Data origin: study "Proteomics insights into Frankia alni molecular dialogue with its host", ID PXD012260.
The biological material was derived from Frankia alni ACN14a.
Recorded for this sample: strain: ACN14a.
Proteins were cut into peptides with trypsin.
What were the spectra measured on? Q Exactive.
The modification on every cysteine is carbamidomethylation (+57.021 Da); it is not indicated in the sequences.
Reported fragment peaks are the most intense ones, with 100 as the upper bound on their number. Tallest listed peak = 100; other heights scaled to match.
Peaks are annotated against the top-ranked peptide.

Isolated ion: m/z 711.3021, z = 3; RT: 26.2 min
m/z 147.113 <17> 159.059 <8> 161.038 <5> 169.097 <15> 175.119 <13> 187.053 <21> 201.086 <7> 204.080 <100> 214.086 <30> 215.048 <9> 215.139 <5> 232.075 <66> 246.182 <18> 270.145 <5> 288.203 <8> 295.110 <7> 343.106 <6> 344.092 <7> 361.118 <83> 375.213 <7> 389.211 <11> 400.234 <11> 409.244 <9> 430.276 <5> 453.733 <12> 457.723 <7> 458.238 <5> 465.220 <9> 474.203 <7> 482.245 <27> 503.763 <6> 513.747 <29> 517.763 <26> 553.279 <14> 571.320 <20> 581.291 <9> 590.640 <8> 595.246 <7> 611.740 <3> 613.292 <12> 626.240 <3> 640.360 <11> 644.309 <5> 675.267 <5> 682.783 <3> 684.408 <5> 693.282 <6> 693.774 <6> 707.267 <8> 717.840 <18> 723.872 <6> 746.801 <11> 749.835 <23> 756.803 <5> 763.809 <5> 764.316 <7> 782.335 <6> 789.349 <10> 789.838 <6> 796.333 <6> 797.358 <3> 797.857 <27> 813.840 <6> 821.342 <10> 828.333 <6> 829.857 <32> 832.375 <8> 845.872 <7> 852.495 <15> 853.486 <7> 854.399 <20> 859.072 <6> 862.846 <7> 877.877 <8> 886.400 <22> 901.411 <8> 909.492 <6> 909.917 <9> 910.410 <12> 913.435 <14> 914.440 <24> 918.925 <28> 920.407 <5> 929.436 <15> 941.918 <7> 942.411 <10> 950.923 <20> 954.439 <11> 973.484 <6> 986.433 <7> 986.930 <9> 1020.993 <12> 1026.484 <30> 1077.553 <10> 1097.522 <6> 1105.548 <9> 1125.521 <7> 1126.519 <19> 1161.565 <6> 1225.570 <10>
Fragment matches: 147.113 -> y1; 204.080 -> a2; 232.075 -> b2; 246.182 -> y2; 270.145 -> y4-17(2+); 343.106 -> b3-18; 361.118 -> b3; 409.244 -> y3; 474.203 -> b4; 581.291 -> y9-64(2+); 613.292 -> y9(2+); 717.840 -> y12-64(2+); 749.835 -> y12(2+); 797.857 -> y13-64(2+); 821.342 -> y13-17(2+); 829.857 -> y13(2+); 854.399 -> y14-64(2+); 877.877 -> y14-17(2+); 886.400 -> y14(2+); 909.492 -> y7-64; 918.925 -> y15-64(2+); 941.918 -> y15-18(2+); 942.411 -> y15-17(2+); 950.923 -> y15(2+); 954.439 -> y16-64(2+); 973.484 -> y7; 986.433 -> y16(2+); 986.930 -> y16(2+) iso1; 1225.570 -> y9
Interpretation: CAELCGTDHDRM[Oxidation]NFYVK, probability 0.99
Elemental formula: C88H134N26O30S3
Monoisotopic mass: 2130.8921 Da
Error: -3.6 ppm
Share of listed intensity explained: 46%
Cleavages seen: 10 of 16
Source protein: Cytochrome c oxidase subunit 2 (cyoA, Q0RFI0)
Organism: Frankia alni
Order not fixed by the main ion series: G6-D8, H9-D10, R11-F14